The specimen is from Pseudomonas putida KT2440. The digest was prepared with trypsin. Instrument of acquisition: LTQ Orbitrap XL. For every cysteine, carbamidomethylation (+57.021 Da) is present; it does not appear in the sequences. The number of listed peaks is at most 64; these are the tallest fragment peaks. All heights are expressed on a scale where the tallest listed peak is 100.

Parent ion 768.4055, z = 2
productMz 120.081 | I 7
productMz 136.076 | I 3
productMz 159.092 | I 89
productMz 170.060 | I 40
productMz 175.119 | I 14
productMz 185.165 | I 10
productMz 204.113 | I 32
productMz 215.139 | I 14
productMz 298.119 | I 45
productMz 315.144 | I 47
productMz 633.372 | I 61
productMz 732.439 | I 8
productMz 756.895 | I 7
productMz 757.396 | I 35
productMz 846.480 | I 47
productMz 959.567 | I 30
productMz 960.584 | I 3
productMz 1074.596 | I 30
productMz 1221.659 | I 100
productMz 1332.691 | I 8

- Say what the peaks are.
  175.119 y1 +R; 633.372 y5; 732.439 y6 +V; 846.480 y7 +N; 959.567 y8 +I; 1074.596 y9 +D; 1221.659 y10 +F; 315.144 b2 +WQ; 1332.691 y11-NH3; 298.119 b2-NH3; 120.081 imm. F; 136.076 imm. Y; 159.092 imm. W

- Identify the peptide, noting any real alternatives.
  * WQFDINVPVVYR, 99%

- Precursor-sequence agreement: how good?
  Calculated m/z: 768.4039; error: +2.1 ppm.

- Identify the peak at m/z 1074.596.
  The peak at m/z 1074.596 belongs to y9, i.e. the last 9 residues (DINVPVVYR), charge 1+.